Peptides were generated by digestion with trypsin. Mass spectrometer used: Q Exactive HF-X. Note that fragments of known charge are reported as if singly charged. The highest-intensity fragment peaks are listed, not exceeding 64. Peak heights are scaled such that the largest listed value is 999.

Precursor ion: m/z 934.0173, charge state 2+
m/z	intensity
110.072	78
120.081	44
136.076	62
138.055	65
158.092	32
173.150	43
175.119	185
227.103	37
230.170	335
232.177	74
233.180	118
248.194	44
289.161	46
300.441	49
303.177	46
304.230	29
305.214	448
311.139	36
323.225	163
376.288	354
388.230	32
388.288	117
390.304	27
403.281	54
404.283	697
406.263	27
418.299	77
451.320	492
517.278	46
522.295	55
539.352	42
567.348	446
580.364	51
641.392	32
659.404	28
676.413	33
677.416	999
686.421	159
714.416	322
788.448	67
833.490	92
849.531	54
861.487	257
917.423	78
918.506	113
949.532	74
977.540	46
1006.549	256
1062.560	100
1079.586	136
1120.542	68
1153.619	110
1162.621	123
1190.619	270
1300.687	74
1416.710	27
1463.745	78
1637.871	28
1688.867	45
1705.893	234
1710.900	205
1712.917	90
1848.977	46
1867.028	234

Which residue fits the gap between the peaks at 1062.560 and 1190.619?
The spacing comes out at 128.059. That corresponds to glutamine (Q), residue mass 128.059.

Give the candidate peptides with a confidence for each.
{"[+304.2071]-VYFFGSGQPEK[+304.2071]": "99%"}

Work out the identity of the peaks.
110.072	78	unassigned
120.081	44	imm(F)
136.076	62	imm(Y)
138.055	65	unassigned
158.092	32	unassigned
173.150	43	unassigned
175.119	185	unassigned
227.103	37	internal-PE
230.170	335	unassigned
232.177	74	unassigned
233.180	118	unassigned
248.194	44	unassigned
289.161	46	unassigned
300.441	49	unassigned
303.177	46	unassigned
304.230	29	unassigned
305.214	448	tag ion
311.139	36	internal-YF
323.225	163	unassigned
376.288	354	a1
388.230	32	unassigned
388.288	117	unassigned
390.304	27	unassigned
403.281	54	unassigned
404.283	697	b1
406.263	27	unassigned
418.299	77	unassigned
451.320	492	y1
517.278	46	unassigned
522.295	55	unassigned
539.352	42	a2
567.348	446	b2
580.364	51	y2
641.392	32	unassigned
659.404	28	y3-18
676.413	33	unassigned
677.416	999	y3
686.421	159	a3
714.416	322	b3
788.448	67	y4-17
833.490	92	a4
849.531	54	unassigned
861.487	257	b4
917.423	78	unassigned
918.506	113	b5
949.532	74	y6
977.540	46	unassigned
1006.549	256	y7
1062.560	100	b7
1079.586	136	unassigned
1120.542	68	unassigned
1153.619	110	y8
1162.621	123	a8
1190.619	270	b8
1300.687	74	y9
1416.710	27	b10
1463.745	78	y10
1637.871	28	unassigned
1688.867	45	unassigned
1705.893	234	unassigned
1710.900	205	unassigned
1712.917	90	unassigned
1848.977	46	unassigned
1867.028	234	precursor

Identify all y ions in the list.
y1, y2, y3, y6, y7, y8, y9 and y10.